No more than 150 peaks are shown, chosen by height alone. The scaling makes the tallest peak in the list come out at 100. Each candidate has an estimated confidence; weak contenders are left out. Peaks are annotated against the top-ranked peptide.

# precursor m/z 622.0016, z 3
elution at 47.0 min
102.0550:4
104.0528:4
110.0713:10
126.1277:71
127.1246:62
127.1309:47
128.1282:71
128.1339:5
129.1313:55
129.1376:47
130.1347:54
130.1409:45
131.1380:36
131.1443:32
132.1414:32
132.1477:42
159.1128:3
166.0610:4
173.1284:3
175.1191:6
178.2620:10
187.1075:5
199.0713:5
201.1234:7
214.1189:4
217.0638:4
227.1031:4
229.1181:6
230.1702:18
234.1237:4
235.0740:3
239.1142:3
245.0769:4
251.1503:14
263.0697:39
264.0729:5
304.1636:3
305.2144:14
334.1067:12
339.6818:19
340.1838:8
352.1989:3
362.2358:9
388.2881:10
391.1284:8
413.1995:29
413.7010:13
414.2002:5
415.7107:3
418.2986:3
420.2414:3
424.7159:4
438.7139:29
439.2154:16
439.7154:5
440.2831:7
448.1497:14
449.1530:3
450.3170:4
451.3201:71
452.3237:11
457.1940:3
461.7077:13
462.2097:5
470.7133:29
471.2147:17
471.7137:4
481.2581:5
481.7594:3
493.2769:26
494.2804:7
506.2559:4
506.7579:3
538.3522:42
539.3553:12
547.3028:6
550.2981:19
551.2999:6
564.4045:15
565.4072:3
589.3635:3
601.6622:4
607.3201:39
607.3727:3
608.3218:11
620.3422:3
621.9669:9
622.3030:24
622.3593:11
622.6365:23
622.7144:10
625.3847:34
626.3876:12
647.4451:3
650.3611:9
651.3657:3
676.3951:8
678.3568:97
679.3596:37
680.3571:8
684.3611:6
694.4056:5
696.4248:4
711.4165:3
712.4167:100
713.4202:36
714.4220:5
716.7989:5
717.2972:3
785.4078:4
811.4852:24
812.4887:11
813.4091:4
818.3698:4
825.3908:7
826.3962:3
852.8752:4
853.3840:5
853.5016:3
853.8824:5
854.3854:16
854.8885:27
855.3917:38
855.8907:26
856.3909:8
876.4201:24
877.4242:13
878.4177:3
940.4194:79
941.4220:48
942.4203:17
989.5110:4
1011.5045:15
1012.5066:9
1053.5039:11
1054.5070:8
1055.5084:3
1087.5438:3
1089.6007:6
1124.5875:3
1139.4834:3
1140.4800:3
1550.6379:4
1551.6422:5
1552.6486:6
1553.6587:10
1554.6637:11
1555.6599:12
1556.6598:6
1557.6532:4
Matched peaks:
* 104.0528 = imm. M
* 126.1277 = tag reporter
* 127.1246 = tag reporter
* 127.1309 = tag reporter
* 128.1282 = tag reporter
* 128.1339 = tag reporter
* 129.1313 = tag reporter
* 129.1376 = tag reporter
* 130.1347 = tag reporter
* 130.1409 = tag reporter
* 131.1380 = tag reporter
* 131.1443 = tag reporter
* 132.1414 = tag reporter
* 132.1477 = tag reporter
* 159.1128 = int. VS-CO
* 187.1075 = int. VS
* 201.1234 = int. DL-CO
* 229.1181 = int. DL
* 235.0740 = int. M[Oxidation]D-CO
* 263.0697 = int. M[Oxidation]D
* 264.0729 = int. M[Oxidation]D isotope
* 305.2144 = intact tag
* 334.1067 = int. AM[Oxidation]D
* 362.2358 = b1
* 391.1284 = int. GAM[Oxidation]D
* 451.3201 = y1
* 452.3237 = y1 isotope
* 493.2769 = b2
* 494.2804 = b2 isotope
* 538.3522 = y2
* 539.3553 = y2 isotope
* 550.2981 = b3
* 551.2999 = b3 isotope
* 607.3201 = b4
* 607.3727 = y3-H2O
* 608.3218 = b4 isotope
* 625.3847 = y3
* 626.3876 = y3 isotope
* 650.3611 = a5
* 651.3657 = a5 isotope
* 678.3568 = b5
* 679.3596 = b5 isotope
* 680.3571 = b5 2nd isotope
* 694.4056 = y4-H2O
* 712.4167 = y4
* 713.4202 = y4 isotope
* 714.4220 = y4 2nd isotope
* 811.4852 = y5
* 812.4887 = y5 isotope
* 825.3908 = b6
* 826.3962 = b6 isotope
* 876.4201 = b7-CH4SO
* 877.4242 = b7-CH4SO isotope
* 940.4194 = b7
* 941.4220 = b7 isotope
* 942.4203 = b7 2nd isotope
* 989.5110 = b8-CH4SO
* 1053.5039 = b8
* 1054.5070 = b8 isotope
* 1055.5084 = b8 2nd isotope
Call: [TMTpro]-GMGGAM[Oxidation]DLVSSSK[TMTpro] - 0.99
PTMs: a TMTpro tag on the N-terminus, oxidation on M6 and a TMTpro tag on K13
Explained intensity: 67%
Bond coverage: 12 of 12
Order not fixed by the main ion series: none

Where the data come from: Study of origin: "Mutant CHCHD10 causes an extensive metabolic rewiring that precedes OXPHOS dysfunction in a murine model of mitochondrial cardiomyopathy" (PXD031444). Sample origin: Mus musculus. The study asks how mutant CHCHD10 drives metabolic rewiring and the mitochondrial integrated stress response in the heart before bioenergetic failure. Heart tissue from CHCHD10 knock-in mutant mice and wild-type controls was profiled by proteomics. The sample: material: heart. Protease: trypsin. Data were collected with HCD fragmentation on Orbitrap Fusion Lumos.